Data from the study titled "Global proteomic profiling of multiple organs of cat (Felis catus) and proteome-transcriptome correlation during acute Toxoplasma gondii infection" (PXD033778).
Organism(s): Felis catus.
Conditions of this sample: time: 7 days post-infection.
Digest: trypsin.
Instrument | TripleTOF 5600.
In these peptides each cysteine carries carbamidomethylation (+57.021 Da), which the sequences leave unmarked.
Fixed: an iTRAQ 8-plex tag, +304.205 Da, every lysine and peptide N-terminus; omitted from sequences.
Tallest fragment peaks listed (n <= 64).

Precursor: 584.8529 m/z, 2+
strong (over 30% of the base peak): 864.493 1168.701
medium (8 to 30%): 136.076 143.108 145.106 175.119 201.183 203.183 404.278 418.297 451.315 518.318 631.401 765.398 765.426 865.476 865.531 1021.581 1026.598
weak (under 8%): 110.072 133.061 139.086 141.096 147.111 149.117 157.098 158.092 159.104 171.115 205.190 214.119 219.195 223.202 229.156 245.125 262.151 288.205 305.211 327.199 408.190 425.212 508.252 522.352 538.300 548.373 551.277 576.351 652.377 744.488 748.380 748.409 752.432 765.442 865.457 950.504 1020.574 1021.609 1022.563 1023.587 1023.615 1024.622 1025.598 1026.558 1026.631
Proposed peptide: VNLIYSR (almost certain)
Molecular formula: C46[13C]7H89N14[15N]O14 | Matched intensity: 24% | Backbone bonds with an ion: 6 of 6 | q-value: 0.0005 | Protein match: Enoyl-CoA hydratase 1 (ECH1, A0ABI8AAK7) | Observed mass: 1167.691 Da | Order taken from the database: none
Explained peaks: immonium Y 136.076, y1-NH3 158.092, y1 175.119, y2-NH3 245.125, y2 262.151, whole tag 305.211, b1 404.278, y3-NH3 408.190, y3 425.212, b2 518.318, y4 538.300, parent-NH3(2+) 576.351, b3 631.401, b4 744.488, y6-NH3 748.409, y6 765.426